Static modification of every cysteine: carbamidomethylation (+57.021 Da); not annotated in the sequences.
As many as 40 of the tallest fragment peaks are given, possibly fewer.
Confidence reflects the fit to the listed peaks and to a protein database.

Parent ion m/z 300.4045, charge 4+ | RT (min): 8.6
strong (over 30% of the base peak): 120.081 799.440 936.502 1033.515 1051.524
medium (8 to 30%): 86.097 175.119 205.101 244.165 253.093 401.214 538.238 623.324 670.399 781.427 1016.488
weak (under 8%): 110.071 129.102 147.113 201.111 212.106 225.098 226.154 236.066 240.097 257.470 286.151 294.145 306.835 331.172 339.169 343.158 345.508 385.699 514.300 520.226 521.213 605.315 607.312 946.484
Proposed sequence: FDHERIPER
Confidence in the match: very strong
Runners-up: none close
Formula: C52H79N17O16
Calculated monoisotopic mass: 1197.5891 Da
Bonds covered: 7 of 8
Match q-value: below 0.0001
Fragment ions:
86.097: imm(L/I)
110.071: imm(H)
120.081: imm(F)
175.119: y1
201.111: y3++
225.098: DH-CO internal
253.093: DH internal
286.151: y2-H2O
343.158: b5++
401.214: y3
514.300: y4
538.238: DHER internal
670.399: y5
781.427: y6-H2O
799.440: y6
936.502: y7
1033.515: y8-H2O
1051.524: y8

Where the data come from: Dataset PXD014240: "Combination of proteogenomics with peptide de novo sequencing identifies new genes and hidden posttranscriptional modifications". Organism: Sordaria macrospora. Enzyme: trypsin.